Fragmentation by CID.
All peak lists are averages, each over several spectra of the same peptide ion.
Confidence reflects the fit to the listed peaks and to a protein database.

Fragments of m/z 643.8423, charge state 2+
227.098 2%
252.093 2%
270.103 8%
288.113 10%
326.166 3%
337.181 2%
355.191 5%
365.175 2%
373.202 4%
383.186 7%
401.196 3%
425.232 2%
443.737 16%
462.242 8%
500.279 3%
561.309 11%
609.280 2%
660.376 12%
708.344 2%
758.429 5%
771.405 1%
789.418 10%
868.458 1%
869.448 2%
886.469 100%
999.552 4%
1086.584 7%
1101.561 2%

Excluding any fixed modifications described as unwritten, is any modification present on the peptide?
No, there is none to report.

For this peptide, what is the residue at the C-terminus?
R (arginine).

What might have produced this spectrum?
EASLPEVVGVMR
Confidence: 0.99

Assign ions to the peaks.
int. PE (227.098), b3-H2O (270.103), b3 (288.113), int. PEV (326.166), a4 (373.202), b4-H2O (383.186), b4 (401.196), int. PEVV (425.232), y8^2+ (443.737), y4 (462.242), y9^2+ (500.279), y5 (561.309), b6-H2O (609.280), y6 (660.376), b7-H2O (708.344), y7-H2O (771.405), y7 (789.418), y8-H2O (868.458), y8-NH3 (869.448), y8 (886.469), y9 (999.552), y10 (1086.584)